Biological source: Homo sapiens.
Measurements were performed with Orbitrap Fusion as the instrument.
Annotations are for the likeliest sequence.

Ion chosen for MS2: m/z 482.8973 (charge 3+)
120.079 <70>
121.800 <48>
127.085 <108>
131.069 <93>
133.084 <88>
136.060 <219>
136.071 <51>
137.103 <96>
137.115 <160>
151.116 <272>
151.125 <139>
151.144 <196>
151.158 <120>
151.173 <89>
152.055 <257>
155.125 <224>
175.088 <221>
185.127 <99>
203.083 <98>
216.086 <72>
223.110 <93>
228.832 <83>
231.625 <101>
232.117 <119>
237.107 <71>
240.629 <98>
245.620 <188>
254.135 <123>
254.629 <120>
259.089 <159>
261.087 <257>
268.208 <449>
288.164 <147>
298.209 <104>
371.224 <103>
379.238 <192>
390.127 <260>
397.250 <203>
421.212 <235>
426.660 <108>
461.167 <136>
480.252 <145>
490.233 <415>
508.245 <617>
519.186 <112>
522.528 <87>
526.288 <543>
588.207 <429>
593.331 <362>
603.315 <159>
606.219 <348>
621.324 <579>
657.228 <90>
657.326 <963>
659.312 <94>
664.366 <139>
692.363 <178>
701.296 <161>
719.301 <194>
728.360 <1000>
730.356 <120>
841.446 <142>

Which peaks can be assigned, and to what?
* 137.115 = y1-18
* 155.125 = y1
* 175.088 = AM-28 internal
* 185.127 = LA internal
* 203.083 = AM internal
* 254.629 = b5-98^2
* 259.089 = EE internal
* 261.087 = ME internal
* 268.208 = y2
* 379.238 = y3-18
* 390.127 = MEE internal
* 397.250 = y3
* 421.212 = b4-98
* 461.167 = AMEE internal
* 508.245 = b5-98
* 519.186 = b4
* 526.288 = y4
* 588.207 = b5-18
* 606.219 = b5
* 621.324 = b6-98
* 657.326 = y5
* 692.363 = b7-98
* 701.296 = b6-18
* 719.301 = b6
* 728.360 = y6
* 841.446 = y7

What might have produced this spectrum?
S(+79.97)R(+10.01)QGSLAMEELK(+8.01)
Probability correct: 0.95

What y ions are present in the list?
y1, y2, y3, y4, y5, y6 and y7.

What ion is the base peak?
The ion observed at m/z 728.360 is y6. It represents the last 6 residues (AMEELK), charge 1+.

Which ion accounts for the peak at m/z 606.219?
m/z 606.219 is labelled b5, which refers to the first 5 residues (SRQGS), charge 1+.